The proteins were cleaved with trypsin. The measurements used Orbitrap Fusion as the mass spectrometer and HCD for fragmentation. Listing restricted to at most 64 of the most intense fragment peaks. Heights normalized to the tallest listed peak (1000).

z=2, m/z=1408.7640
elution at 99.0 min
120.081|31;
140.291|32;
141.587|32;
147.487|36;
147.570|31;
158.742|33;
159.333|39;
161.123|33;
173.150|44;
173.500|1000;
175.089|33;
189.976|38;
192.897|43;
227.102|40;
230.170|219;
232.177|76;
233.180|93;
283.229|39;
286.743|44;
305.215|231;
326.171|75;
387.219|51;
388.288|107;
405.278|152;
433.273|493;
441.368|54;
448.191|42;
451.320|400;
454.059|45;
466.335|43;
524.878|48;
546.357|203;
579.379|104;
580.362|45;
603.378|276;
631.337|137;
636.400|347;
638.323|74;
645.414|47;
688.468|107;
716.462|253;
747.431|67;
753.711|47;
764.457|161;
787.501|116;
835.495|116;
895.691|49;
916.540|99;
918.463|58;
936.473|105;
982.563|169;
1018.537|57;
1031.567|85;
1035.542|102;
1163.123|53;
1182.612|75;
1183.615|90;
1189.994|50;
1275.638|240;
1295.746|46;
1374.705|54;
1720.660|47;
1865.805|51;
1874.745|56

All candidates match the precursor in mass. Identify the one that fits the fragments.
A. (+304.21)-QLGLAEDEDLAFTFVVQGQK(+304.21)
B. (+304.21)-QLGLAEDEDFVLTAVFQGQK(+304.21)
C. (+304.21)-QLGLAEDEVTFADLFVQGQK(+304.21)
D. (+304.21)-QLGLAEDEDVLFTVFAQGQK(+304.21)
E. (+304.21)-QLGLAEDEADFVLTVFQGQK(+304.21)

Answer: D ((+304.21)-QLGLAEDEDVLFTVFAQGQK(+304.21)). Count of matched b and y ions: 12 for A, 13 for B, 11 for C, 15 for D and 11 for E.

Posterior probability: 99%
Fragment ions: 120.081 = imm. F; 305.215 = whole tag; 405.278 = a1; 433.273 = b1; 451.320 = y1; 546.357 = b2; 579.379 = y2; 603.378 = b3; 636.400 = y3; 688.468 = a4; 716.462 = b4; 747.431 = y4-17; 764.457 = y4; 787.501 = b5; 835.495 = y5; 916.540 = b6; 982.563 = y6; 1031.567 = b7; 1275.638 = b9; 1374.705 = b10